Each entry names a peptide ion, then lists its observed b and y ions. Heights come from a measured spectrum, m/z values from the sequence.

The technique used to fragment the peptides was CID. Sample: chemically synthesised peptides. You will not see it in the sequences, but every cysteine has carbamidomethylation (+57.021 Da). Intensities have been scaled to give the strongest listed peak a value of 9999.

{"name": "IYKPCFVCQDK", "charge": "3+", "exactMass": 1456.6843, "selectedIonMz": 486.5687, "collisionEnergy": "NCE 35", "mz": [147.113, 203.128, 251.655, 262.140, 275.618, 277.155, 325.152, 331.670, 390.198, 398.687, 405.204, 405.250, 454.739, 478.702, 502.302, 527.228, 534.754, 550.229, 591.276, 649.297, 656.297, 662.333, 672.807, 796.366, 809.401, 908.470, 956.396, 1053.449, 1068.500, 1181.544], "intensity": [99, 3, 11, 41, 100, 432, 111, 52, 84, 76, 354, 354, 274, 522, 56, 529, 48, 999, 6010, 418, 108, 78, 9999, 105, 225, 58, 30, 595, 5, 2], "annotation": ["y1", "b3^2", "b4^2", "y2", "y4^2", "b2", "y5^2", "b5^2", "y3", "y6^2", "b6^2", "b3", "b7^2", "y7^2", "b4", "y8^2", "b8^2", "y4", "y9^2", "y5", "b10^2", "b5", "y10^2", "y6", "b6", "b7", "y7", "y8", "b8", "y9"]}

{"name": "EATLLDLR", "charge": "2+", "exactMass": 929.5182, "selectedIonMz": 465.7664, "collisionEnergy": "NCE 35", "mz": [175.119, 201.087, 288.203, 302.135, 315.203, 365.727, 401.245, 403.230, 415.219, 516.314, 528.303, 629.398, 643.330, 730.446, 756.414, 801.483], "intensity": [487, 301, 1883, 227, 124, 870, 24, 9999, 398, 6772, 298, 936, 211, 1023, 69, 28], "annotation": ["y1", "b2", "y2", "b3", "y5^2", "y6^2", "y7^2", "y3", "b4", "y4", "b5", "y5", "b6", "y6", "b7", "y7"]}

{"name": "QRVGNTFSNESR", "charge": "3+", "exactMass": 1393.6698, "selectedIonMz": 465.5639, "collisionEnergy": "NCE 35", "mz": [143.087, 175.119, 192.621, 196.100, 221.132, 253.122, 262.151, 278.154, 285.167, 296.638, 328.677, 391.194, 420.696, 441.257, 445.728, 477.717, 502.749, 505.237, 506.228, 555.300, 555.762, 567.270, 592.269, 610.786, 633.813, 656.347, 739.337, 803.416, 840.385, 890.448, 954.428, 1004.491, 1011.449], "intensity": [3, 88, 6, 3, 74, 134, 1078, 85, 186, 897, 947, 672, 423, 96, 1167, 44, 174, 1620, 471, 709, 709, 839, 9999, 143, 61, 1294, 906, 431, 54, 64, 4, 2, 1], "annotation": ["b2^2", "y1", "b3^2", "y3^2", "b4^2", "y4^2", "y2", "b5^2", "b2", "y5^2", "b6^2", "y3", "y7^2", "b4", "b8^2", "y8^2", "b9^2", "y4", "y9^2", "b5", "y10^2", "b10^2", "y5", "b11^2", "y11^2", "b6", "y6", "b7", "y7", "b8", "y8", "b9", "y9"]}

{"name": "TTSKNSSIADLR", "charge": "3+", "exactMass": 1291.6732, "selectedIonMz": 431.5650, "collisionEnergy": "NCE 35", "mz": [175.119, 202.119, 203.103, 237.637, 266.640, 288.203, 290.135, 294.179, 310.156, 353.672, 381.211, 403.230, 410.214, 418.230, 438.233, 445.733, 474.267, 502.280, 503.246, 532.273, 545.796, 559.788, 587.351, 596.320, 619.305, 674.383, 706.337, 761.415, 819.421, 875.458], "intensity": [867, 122, 1415, 809, 43, 1091, 145, 1299, 183, 1714, 182, 2981, 2741, 685, 165, 562, 9999, 298, 605, 1069, 6865, 372, 2413, 999, 272, 203, 1861, 45, 428, 73], "annotation": ["y1", "y3^2", "b2", "y4^2", "b5^2", "y2", "b3", "y5^2", "b6^2", "b7^2", "y7^2", "y3", "b8^2", "b4", "y8^2", "b9^2", "y4", "y9^2", "b10^2", "b5", "y10^2", "b11^2", "y5", "y11^2", "b6", "y6", "b7", "y7", "b8", "y8"]}

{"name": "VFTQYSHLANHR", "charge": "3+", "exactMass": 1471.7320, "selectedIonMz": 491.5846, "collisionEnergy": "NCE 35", "mz": [175.119, 247.144, 249.133, 305.675, 312.178, 348.192, 374.204, 417.720, 426.221, 432.206, 476.250, 497.258, 499.252, 524.267, 563.281, 581.288, 610.342, 613.805, 639.314, 687.339, 726.346, 747.401, 834.433, 863.405, 976.489, 997.496, 1161.569], "intensity": [51, 835, 101, 72, 43, 180, 144, 267, 166, 91, 151, 130, 328, 91, 578, 45, 147, 9999, 44, 1618, 6, 13, 16, 45, 4, 8, 6], "annotation": ["y1", "b2", "y4^2", "y5^2", "y2", "b3", "y6^2", "y7^2", "y3", "b7^2", "b4", "y4", "y8^2", "b9^2", "y9^2", "b10^2", "y5", "y10^2", "b5", "y11^2", "b6", "y6", "y7", "b7", "b8", "y8", "b10"]}

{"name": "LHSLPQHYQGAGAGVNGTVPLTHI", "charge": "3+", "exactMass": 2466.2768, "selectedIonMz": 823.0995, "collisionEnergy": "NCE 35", "mz": [242.150, 251.150, 269.161, 274.663, 338.182, 370.208, 407.222, 451.266, 476.267, 483.293, 488.754, 525.801, 548.319, 552.783, 554.311, 580.345, 581.294, 589.830, 616.812, 618.341, 645.323, 653.859, 676.378, 679.414, 680.841, 682.370, 709.352, 746.399, 758.886, 780.461, 813.437, 815.908, 827.931, 837.483, 844.419, 894.942, 896.460, 944.477, 951.526, 960.490, 976.500, 993.003, 1009.016, 1050.594, 1065.558, 1100.069, 1104.558, 1107.616, 1109.074, 1161.580, 1168.598, 1177.604, 1178.653, 1232.617, 1235.674, 1289.639, 1306.711, 1360.676, 1363.733, 1417.697, 1491.791, 1516.766, 1654.855, 1887.946], "intensity": [17, 685, 349, 8, 283, 275, 75, 452, 128, 78, 140, 107, 103, 545, 97, 6933, 2470, 100, 1756, 417, 1288, 291, 585, 1063, 5390, 867, 4836, 190, 9999, 1001, 949, 983, 57, 1944, 1072, 1551, 568, 8149, 5146, 95, 317, 141, 3535, 968, 1188, 2746, 607, 2184, 4533, 222, 80, 34, 316, 560, 801, 248, 112, 314, 413, 170, 84, 175, 47, 12], "annotation": ["y4^2", "b2", "y2", "b5^2", "b3", "y3", "b7^2", "b4", "y9^2", "y4", "b8^2", "y10^2", "b5", "b9^2", "y11^2", "y5", "b10^2", "y12^2", "b11^2", "y13^2", "b12^2", "y14^2", "b6", "y6", "b13^2", "y15^2", "b14^2", "y16^2", "b15^2", "y7", "b7", "b16^2", "y17^2", "y8", "b17^2", "b18^2", "y18^2", "b19^2", "y9", "y19^2", "b8", "b20^2", "y20^2", "y10", "y21^2", "b22^2", "b9", "y11", "y22^2", "b10", "b23^2", "y23^2", "y12", "b11", "y13", "b12", "y14", "b13", "y15", "b14", "y16", "b15", "y17", "b19"]}

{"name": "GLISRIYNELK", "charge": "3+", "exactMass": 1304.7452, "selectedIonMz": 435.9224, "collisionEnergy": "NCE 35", "mz": [147.113, 171.113, 195.123, 252.145, 260.197, 264.169, 284.197, 320.711, 333.676, 371.229, 389.239, 390.219, 402.242, 459.264, 468.269, 503.282, 511.785, 523.785, 527.330, 568.327, 580.327, 624.869, 640.414, 666.346, 779.430, 803.477, 917.520, 1046.563], "intensity": [15, 570, 5, 7, 82, 59, 155, 157, 45, 54, 8, 39, 83, 10, 111, 109, 2257, 106, 130, 9999, 16, 28, 33, 240, 19, 3, 4, 1], "annotation": ["y1", "b2", "y3^2", "y4^2", "y2", "b5^2", "b3", "b6^2", "y5^2", "b4", "y3", "y6^2", "b7^2", "b8^2", "y7^2", "y4", "y8^2", "b9^2", "b5", "y9^2", "b10^2", "y10^2", "b6", "y5", "y6", "b7", "b8", "b9"]}

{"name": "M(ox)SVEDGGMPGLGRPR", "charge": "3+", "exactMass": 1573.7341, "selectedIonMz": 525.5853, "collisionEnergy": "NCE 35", "mz": [175.119, 235.075, 243.151, 272.172, 328.204, 334.143, 376.730, 428.273, 442.250, 463.186, 470.761, 485.294, 499.272, 556.785, 578.213, 598.378, 621.306, 635.234, 655.400, 670.841, 700.818, 714.357, 752.453, 823.296, 920.349, 977.370, 1090.454], "intensity": [26, 937, 33, 49, 47, 1379, 857, 21, 300, 373, 1134, 104, 3864, 4069, 351, 23, 9999, 53, 39, 3071, 68, 1660, 42, 82, 23, 7, 5], "annotation": ["y1", "b2", "y4^2", "y2", "y6^2", "b3", "y7^2", "y3", "y8^2", "b4", "y9^2", "y4", "y10^2", "y11^2", "b5", "y5", "y12^2", "b6", "y6", "y13^2", "b14^2", "y14^2", "y7", "b8", "b9", "b10", "b11"]}

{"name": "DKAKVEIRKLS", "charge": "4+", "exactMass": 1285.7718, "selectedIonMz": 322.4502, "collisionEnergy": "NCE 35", "mz": [106.050, 148.425, 158.087, 168.448, 174.118, 181.448, 206.143, 219.134, 222.134, 224.462, 244.129, 249.157, 252.169, 262.157, 271.668, 282.180, 308.711, 315.166, 324.878, 336.190, 347.229, 348.557, 356.889, 373.232, 391.256, 392.732, 422.766, 443.261, 470.782, 486.814, 503.330, 522.332, 534.830, 542.330, 591.372, 616.414, 671.372, 745.457, 784.456, 844.525], "intensity": [727, 79, 58, 25, 30, 134, 57, 224, 263, 79, 778, 375, 158, 152, 395, 3425, 9999, 446, 90, 1551, 482, 6176, 3442, 3278, 4909, 317, 5585, 1032, 246, 743, 107, 270, 450, 62, 6, 127, 31, 10, 4, 9], "annotation": ["y1", "b4^3", "b3^2", "y4^3", "y3^2", "b5^3", "y5^3", "y2", "b4^2", "b6^3", "b2", "y6^3", "y4^2", "b7^3", "b5^2", "y7^3", "y5^2", "b3", "y8^3", "b6^2", "y3", "y9^3", "b9^3", "y6^2", "y10^3", "b7^2", "y7^2", "b4", "b8^2", "y8^2", "y4", "y9^2", "b9^2", "b5", "b10^2", "y5", "b6", "y6", "b7", "y7"]}